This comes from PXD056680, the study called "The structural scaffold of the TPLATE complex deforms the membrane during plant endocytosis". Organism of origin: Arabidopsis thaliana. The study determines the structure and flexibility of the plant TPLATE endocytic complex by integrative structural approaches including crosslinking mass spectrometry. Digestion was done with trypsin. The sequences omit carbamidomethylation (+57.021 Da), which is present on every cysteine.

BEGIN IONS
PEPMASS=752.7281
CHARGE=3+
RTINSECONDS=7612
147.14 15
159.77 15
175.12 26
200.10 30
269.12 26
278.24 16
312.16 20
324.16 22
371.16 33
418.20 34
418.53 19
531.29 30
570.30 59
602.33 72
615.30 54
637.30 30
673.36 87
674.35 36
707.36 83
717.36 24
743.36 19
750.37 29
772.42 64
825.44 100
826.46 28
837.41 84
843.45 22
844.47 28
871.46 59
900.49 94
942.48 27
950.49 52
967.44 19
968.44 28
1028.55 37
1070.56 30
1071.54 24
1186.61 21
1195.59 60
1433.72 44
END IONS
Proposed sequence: LPEGFEVVAQSAQGAVAALENR
Confidence: 99%
Close rivals: -
Modified residues: none
Elemental formula: C98H158N28O33
Matched intensity: 51%
Cleavages seen: 12 of 21
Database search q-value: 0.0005
Ion assignments: 175.12 [y1]; 418.20 [y3]; 531.29 [y4]; 602.33 [y5]; 673.36 [y6]; 772.42 [y7]; 843.45 [y8]; 900.49 [y9]; 1028.55 [y10]; 1186.61 [y12]; 871.46 [b8]; 942.48 [b9]; 1070.56 [b10]; 825.44 [y8-18]; 826.46 [y8-17]; 950.49 [y19-17^2+]; 200.10 [internal AQ]